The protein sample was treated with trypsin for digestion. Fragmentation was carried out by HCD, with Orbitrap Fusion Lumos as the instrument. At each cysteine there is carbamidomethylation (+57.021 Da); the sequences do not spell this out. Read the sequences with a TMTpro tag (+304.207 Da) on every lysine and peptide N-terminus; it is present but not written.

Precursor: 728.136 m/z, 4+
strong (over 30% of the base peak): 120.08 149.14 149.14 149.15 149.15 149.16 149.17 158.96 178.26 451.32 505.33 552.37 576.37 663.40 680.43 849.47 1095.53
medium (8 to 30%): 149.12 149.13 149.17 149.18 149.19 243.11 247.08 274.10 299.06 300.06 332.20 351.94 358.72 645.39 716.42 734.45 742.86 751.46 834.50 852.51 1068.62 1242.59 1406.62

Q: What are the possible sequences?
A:
#1 SIASADMDFNQLEAFLTAQTK	0.99

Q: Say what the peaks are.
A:
immonium F 120.08
internal NQ 243.11
internal DM 247.08
internal SAD 274.10
y3-NH3++ 332.20
y1 451.32
b2 505.33
y2 552.37
b3 576.37
b4-H2O 645.39
b4 663.40
y3 680.43
b5-H2O 716.42
y4 751.46
y5-H2O 834.50
b6 849.47
y5 852.51
b8 1095.53
b9 1242.59

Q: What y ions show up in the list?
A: y1, y2, y3, y4 and y5.

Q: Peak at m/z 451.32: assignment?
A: The signal at m/z 451.32 is annotated y1: the last residue (K), charge 1+.